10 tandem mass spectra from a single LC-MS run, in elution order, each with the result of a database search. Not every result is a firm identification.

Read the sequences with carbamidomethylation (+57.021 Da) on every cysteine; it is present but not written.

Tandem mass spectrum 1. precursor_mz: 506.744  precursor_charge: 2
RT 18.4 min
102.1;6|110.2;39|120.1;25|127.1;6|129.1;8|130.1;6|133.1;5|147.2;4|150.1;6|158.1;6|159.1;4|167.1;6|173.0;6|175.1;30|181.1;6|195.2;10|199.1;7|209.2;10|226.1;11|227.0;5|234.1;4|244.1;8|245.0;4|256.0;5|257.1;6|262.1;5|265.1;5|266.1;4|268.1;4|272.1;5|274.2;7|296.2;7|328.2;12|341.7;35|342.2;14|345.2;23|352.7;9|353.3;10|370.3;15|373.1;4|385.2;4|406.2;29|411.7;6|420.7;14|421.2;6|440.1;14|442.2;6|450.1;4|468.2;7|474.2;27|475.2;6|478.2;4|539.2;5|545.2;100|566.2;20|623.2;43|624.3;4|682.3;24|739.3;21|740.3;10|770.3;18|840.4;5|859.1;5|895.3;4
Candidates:
#1 GDTGHAEAVR | 99%
PTMs: none
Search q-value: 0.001
Source protein: Peptide methionine sulfoxide reductase MsrA (msrA, Q8XCG3)
Organism: Escherichia coli
Stretches of unproven order: T3-G4
Peak assignments:
110.2  H immonium
158.1  y1-NH3
173.0  b2
175.1  y1
256.0  b3-H2O
257.1  y2-NH3
274.2  y2
328.2  y3-NH3
341.7  y6^2+
345.2  y3
370.3  y7^2+ or b8^2+
420.7  y8^2+
440.1  a5
450.1  b5-H2O
468.2  b5
474.2  y4
475.2  y4 isotope
478.2  y9^2+
539.2  b6
545.2  y5
682.3  y6
739.3  b8 or y7
840.4  y8

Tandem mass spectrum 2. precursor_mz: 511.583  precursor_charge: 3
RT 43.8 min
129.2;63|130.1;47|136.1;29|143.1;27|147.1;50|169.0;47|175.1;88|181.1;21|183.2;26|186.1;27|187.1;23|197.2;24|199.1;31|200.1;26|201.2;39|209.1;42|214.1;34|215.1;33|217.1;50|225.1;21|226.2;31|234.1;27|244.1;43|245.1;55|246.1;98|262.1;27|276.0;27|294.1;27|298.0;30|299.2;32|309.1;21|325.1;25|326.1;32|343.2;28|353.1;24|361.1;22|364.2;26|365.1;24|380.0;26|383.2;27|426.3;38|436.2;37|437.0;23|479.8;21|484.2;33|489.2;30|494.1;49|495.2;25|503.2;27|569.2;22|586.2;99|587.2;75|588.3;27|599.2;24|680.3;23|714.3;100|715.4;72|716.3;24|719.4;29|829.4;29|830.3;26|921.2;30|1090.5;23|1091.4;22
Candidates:
#1 VNEVNFDKPEN[Deamidated]AR | 98%
PTMs: deamidation on N11
Source protein: Transcription termination factor Rho (rho, P0AG32)
Organism: Escherichia coli
Stretches of unproven order: V1-N2, E3-N5, F6-K8, P9-E10
Peak assignments:
175.1  y1
181.1  y3^2+
186.1  a2
214.1  b2
246.1  y2
294.1  y5^2+
325.1  b3-H2O
361.1  y3
489.2  y8^2+
569.2  y5-H2O
680.3  b12^2+

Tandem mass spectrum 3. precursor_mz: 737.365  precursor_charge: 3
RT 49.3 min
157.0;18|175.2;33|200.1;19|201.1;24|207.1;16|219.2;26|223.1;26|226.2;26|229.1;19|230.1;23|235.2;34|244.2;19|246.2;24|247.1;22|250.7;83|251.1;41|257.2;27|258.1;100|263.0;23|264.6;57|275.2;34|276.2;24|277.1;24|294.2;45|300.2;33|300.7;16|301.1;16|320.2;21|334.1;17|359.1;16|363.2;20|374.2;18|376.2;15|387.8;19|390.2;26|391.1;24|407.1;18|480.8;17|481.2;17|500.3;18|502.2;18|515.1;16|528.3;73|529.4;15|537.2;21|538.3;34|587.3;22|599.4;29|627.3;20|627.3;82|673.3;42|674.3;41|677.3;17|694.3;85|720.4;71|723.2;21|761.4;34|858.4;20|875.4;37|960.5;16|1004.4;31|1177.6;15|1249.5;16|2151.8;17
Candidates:
#1 RHPHVFADSSAENSSEVLAR via the M+1 peak | 99%
PTMs: none
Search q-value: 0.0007
Source protein: Nucleoside triphosphate pyrophosphohydrolase (mazG, P0AEY4)
Organism: Escherichia coli
Stretches of unproven order: R1-H2, P3-H4, A7-D8, E16-V17
Peak assignments:
157.0  y1-H2O
175.2  y1
229.1  y2-NH3
246.2  y2
264.6  b4^2+
277.1  b2-NH3
294.2  b2
359.1  y3
363.2  a3
374.2  b3-NH3
387.8  b6^2+
480.8  b8^2+
500.3  a4
528.3  b4
529.4  b4 isotope
538.3  y10^2+
587.3  y5
599.4  a5
627.3  b5
761.4  y7
858.4  y8-NH3
875.4  y8
960.5  b8
1004.4  y9
1249.5  y12

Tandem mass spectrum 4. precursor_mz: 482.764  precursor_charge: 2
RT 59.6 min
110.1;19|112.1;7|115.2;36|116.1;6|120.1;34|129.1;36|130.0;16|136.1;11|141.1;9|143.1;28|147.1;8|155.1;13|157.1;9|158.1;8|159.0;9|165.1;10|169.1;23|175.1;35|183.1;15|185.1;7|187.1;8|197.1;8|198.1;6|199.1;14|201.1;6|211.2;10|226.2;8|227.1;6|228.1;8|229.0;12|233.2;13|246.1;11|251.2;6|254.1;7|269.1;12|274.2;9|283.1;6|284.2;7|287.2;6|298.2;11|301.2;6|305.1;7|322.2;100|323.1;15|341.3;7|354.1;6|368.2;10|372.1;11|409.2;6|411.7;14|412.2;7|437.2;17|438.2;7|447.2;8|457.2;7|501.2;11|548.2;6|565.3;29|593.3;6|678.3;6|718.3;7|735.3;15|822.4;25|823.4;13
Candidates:
#1 AASGIKDFR | 99%
PTMs: none
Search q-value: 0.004
Source protein: Enoyl-[acyl-carrier-protein] reductase [NADH] FabI (fabI, P0AEK5)
Organism: Escherichia coli
Stretches of unproven order: none
Peak assignments:
115.2  a2
120.1  F immonium
143.1  b2
157.1  y1-H2O
175.1  y1
269.1  b4-H2O
283.1  y4^2+
287.2  b4
305.1  y2-NH3
322.2  y2
368.2  y6^2+
411.7  y7^2+
437.2  y3
438.2  y3 isotope
548.2  y4-NH3
565.3  y4
678.3  y5
735.3  y6
822.4  y7
823.4  y7 isotope

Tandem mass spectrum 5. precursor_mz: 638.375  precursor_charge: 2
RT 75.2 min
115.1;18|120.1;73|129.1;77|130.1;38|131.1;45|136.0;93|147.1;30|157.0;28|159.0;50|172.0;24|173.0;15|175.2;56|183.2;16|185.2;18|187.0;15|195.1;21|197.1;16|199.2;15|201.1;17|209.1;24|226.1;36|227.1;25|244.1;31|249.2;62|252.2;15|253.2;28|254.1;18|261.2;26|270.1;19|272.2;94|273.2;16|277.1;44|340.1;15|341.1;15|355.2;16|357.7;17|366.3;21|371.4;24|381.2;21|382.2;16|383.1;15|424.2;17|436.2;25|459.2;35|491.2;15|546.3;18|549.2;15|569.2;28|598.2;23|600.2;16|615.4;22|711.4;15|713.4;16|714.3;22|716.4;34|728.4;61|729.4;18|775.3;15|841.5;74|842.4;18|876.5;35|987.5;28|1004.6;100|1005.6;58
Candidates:
#1 SAIYLLRPTNK | 99%
PTMs: none
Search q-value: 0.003
Source protein: PTS system galactitol-specific EIIA component (gatA, P69814)
Organism: Escherichia coli
Stretches of unproven order: S1-A2, P8-T9
Peak assignments:
129.1  y1-H2O
131.1  a2
136.0  Y immonium
147.1  y1
159.0  b2
244.1  a3
261.2  y2
272.2  b3
459.2  y4
615.4  y5
711.4  y6-NH3
728.4  y6
729.4  y6 isotope
841.5  y7
842.4  y7 isotope
987.5  y8-NH3 or a9
1004.6  y8
1005.6  y8 isotope

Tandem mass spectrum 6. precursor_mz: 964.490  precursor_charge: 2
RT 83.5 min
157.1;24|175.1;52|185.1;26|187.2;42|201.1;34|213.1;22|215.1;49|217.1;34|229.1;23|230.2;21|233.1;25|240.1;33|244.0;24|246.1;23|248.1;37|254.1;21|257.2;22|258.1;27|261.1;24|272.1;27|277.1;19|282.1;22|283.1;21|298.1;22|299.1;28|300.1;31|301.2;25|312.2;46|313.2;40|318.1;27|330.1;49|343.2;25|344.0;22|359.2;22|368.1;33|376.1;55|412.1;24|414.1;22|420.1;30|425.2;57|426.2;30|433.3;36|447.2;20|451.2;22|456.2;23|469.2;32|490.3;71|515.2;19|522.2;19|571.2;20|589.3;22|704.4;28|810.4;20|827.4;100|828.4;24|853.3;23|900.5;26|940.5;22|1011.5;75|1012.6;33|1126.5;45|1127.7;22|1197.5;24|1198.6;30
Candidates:
#1 GVDTTDAAAN[Deamidated]AIPAAQTLAR | 99%
PTMs: deamidation on N10
Source protein: Hydroxyethylthiazole kinase (thiM, P76423)
Organism: Escherichia coli
Stretches of unproven order: G1-D3, T4-D6, A14-T17
Peak assignments:
157.1  b2 or y1-H2O
175.1  y1
229.1  y2-NH3
244.0  a3
246.1  y2
254.1  b3-H2O
272.1  b3
359.2  y3
456.2  b5-H2O
571.2  b6-H2O or y5-NH3
589.3  b6
810.4  y8-NH3
827.4  y8
828.4  y8 isotope
940.5  y9
1011.5  y10
1012.6  y10 isotope
1126.5  y11
1127.7  y11 isotope
1197.5  y12
1198.6  b13

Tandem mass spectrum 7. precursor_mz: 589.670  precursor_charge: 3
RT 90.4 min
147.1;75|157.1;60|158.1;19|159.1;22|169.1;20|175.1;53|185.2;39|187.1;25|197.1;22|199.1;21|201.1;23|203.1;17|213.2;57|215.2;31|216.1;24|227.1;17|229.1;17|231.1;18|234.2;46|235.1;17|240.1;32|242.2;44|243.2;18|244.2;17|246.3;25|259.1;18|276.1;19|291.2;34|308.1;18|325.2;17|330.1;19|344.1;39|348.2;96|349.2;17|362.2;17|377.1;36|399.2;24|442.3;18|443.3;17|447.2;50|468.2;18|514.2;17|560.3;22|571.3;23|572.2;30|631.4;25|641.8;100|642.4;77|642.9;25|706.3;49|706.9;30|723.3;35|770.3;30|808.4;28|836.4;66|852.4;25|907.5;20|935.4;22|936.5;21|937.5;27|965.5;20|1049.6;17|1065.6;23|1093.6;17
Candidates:
#1 [Carbamyl]-ALKEPARPMVAIVGGSK | 80%
Peak assignments:
147.1  y1
234.2  y2
291.2  y3
348.2  y4
447.2  y5
468.2  b4-NH3
514.2  y15^3+
560.3  y6
631.4  y7
641.8  y13^2+
706.3  y14^2+
770.3  y15^2+

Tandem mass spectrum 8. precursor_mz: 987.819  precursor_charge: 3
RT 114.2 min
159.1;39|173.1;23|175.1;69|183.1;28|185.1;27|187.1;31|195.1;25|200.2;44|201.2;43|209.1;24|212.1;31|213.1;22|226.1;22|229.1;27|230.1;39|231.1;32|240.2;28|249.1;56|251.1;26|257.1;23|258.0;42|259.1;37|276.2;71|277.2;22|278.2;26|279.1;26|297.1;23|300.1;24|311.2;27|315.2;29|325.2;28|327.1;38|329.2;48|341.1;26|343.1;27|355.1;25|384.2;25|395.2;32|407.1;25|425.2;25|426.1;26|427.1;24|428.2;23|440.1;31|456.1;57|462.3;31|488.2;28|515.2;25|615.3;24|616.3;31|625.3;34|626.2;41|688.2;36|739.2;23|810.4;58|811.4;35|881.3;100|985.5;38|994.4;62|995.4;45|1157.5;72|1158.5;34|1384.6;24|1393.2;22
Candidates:
#1 KAEQWATGLKYDAN[Deamidated]NIYLAANYGETR | 60%
#2 KAEQWATGLKYDANN[Deamidated]IYLAANYGETR | 20%
#3 KAEQWATGLKYDANNIYLAANYGETR via the M+1 peak | 5%
Source protein: Outer membrane porin F (ompF, P02931)
Organism: Escherichia coli
Peak assignments, taking the likeliest candidate:
159.1  W immonium
175.1  y1
183.1  b2-NH3
200.2  b2
229.1  b4^2+
276.2  y2
311.2  b3-H2O
329.2  b3
462.3  y4
488.2  b13^3+
625.3  y5
739.2  y6
810.4  y7
811.4  y7 isotope
881.3  y8
985.5  b9
994.4  y9
995.4  y9 isotope
1157.5  y10
1158.5  y10 isotope
1384.6  y12

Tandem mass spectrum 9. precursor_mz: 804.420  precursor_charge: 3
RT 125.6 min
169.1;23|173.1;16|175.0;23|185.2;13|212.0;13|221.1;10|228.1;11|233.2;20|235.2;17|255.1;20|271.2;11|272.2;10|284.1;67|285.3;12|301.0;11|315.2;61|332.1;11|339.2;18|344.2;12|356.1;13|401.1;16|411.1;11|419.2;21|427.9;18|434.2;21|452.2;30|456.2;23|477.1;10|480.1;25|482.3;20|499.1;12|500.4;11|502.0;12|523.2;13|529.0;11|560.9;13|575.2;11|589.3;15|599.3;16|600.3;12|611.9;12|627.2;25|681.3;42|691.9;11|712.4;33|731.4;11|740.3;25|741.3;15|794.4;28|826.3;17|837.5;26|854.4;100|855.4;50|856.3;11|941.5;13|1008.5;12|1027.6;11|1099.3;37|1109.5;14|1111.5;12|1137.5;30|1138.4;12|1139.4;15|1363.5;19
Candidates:
#1 [Carbamyl]-ALRDQLNPGEYGLFLGTAHPAK | 85%
PTMs: carbamylation on the N-terminus
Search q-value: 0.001
Source protein: Threonine synthase (thrC, P00934)
Organism: Escherichia coli
Stretches of unproven order: A1-L2, R3-D4, P8-G9, G12-L13, G16-T17, P20-K22
Peak assignments:
228.1  b2
315.2  y3
356.1  a3
427.9  b7^2+
452.2  y4
499.1  b4
523.2  y5
627.2  b5
681.3  y7
712.4  a6
740.3  b6
741.3  b6 isotope
794.4  y8
826.3  a7
854.4  b7
855.4  b7 isotope
941.5  y9
1008.5  b9
1109.5  a10
1111.5  y11
1137.5  b10
1138.4  b10 isotope

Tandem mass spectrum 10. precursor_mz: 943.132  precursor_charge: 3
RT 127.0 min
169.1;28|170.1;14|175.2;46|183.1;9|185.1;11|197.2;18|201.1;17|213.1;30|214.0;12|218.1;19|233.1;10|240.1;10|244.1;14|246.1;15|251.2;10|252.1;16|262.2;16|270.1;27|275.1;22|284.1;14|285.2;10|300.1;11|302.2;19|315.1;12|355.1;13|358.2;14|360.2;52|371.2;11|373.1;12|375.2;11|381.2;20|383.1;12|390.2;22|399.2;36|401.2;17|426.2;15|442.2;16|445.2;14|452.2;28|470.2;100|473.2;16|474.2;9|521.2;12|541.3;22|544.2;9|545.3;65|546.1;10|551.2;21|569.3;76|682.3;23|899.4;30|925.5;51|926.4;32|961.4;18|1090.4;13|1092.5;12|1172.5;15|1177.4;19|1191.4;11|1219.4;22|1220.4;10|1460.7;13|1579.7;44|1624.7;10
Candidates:
#1 NMFIRPSDEELAGFKPDFIVMN[Deamidated]GAK | 90%
PTMs: deamidation on N22
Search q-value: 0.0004
Source protein: Phosphoenolpyruvate carboxykinase (ATP) (pckA, Q8X733)
Organism: Escherichia coli
Stretches of unproven order: N1-M2, F3-D8, L11-G13, F14-K15, P16-V20, A24-K25
Peak assignments:
201.1  y2-NH3
218.1  y2
246.1  b2
275.1  y3
373.1  y4-NH3
375.2  b3-H2O
390.2  y4
521.2  y5
961.4  b8
1090.4  b9
1092.5  y10
1219.4  b10
1220.4  b10 isotope
1460.7  b13

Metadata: Sample source (organism): Escherichia coli. The study compares the proteome of an ancestral methanol-dependent Escherichia coli strain (BW25113 ΔfrmA ΔtpiA expressing mdh, hps and phi) grown on methanol plus pyruvate with that of an evolved synthetic methylotroph grown on methanol alone. Five biological replicate cultures per strain were harvested at mid-exponential phase and analysed by label-free proteomics. Sample conditions: material: cells. enzyme=trypsin. MS/MS acquired on Orbitrap Fusion Lumos. Fragment masses are of low resolution, good to about 0.5 m/z.